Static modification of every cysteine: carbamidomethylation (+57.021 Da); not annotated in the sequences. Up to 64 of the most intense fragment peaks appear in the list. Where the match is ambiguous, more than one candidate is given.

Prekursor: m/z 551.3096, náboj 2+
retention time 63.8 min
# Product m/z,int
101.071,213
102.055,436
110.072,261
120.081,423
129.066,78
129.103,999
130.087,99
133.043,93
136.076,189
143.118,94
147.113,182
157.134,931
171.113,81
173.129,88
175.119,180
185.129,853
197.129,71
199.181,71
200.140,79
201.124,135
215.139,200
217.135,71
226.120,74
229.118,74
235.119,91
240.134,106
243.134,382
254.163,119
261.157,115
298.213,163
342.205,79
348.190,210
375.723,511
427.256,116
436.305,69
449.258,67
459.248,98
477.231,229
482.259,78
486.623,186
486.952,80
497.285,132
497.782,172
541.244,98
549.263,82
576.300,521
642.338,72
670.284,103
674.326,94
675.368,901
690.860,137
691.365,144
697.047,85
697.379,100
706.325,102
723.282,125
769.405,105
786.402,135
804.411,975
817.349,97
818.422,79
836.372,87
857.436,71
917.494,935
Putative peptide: ALLEVVESGGK (very high, 99%)
Calculated mass: 1100.6077 Da; Error: -2.8 ppm; Explained intensity: 63%; Cleavages seen: 8 of 10; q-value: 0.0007; Precursor neutral mass: 1100.605 Da; Residues whose order the peaks leave open: A1-L2
Fragment matches: 102.055 -> imm E, 129.103 -> y1-18, 130.087 -> y1-17, 147.113 -> y1, 157.134 -> a2, 185.129 -> b2, 201.124 -> int. EV-28, 215.139 -> int. LE-28, 229.118 -> int. EV, 243.134 -> int. LE, 261.157 -> y3, 298.213 -> b3, 342.205 -> int. LEV, 348.190 -> y4, 427.256 -> b4, 459.248 -> y9^2+, 477.231 -> y5, 576.300 -> y6, 675.368 -> y7, 786.402 -> y8-18, 804.411 -> y8, 917.494 -> y9

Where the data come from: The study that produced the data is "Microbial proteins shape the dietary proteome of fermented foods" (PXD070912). Conditions of this sample: material: tempeh; extract: SDS lysate, S-Trap tryptic peptides. Proteolytic enzyme: trypsin. Which instrument and fragmentation? Orbitrap Exploris 480 and HCD.